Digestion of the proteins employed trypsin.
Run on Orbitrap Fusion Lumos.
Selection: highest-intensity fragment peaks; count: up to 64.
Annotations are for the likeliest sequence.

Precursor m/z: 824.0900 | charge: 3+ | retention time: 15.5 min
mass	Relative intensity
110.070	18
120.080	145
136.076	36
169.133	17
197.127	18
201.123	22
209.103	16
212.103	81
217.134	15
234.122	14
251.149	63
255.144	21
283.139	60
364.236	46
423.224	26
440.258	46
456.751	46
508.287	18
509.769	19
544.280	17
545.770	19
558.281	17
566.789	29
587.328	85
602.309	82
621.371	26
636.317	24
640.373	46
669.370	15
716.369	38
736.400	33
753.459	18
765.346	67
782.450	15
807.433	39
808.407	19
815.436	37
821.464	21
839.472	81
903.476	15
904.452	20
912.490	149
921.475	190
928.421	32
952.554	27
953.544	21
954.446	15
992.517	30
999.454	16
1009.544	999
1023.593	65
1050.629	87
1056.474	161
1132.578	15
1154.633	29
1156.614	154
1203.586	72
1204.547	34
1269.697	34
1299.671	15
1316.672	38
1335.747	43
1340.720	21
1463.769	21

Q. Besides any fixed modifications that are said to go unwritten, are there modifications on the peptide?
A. Nope.

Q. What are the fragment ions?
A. y6 at 669.370 | y7 at 782.450 | y8 at 839.472 | y9 at 952.554 | y10 at 1023.593 | y11 at 1154.633 | y14^2+ at 736.400 | b2 at 209.103 | b6 at 636.317 | b7 at 765.346 | b8 at 928.421 | b9 at 999.454 | b10 at 1056.474 | y8-H2O at 821.464 | imm(H) at 110.070 | imm(F) at 120.080 | imm(Y) at 136.076

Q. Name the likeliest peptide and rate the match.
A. HAELANEYAGFLMALGLNGHLTK (firm)

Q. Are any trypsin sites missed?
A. None were missed.

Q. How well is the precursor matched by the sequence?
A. Error +0.3 ppm vs. calculated m/z 824.0898.

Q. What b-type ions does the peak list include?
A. b2, b6, b7, b8, b9 and b10.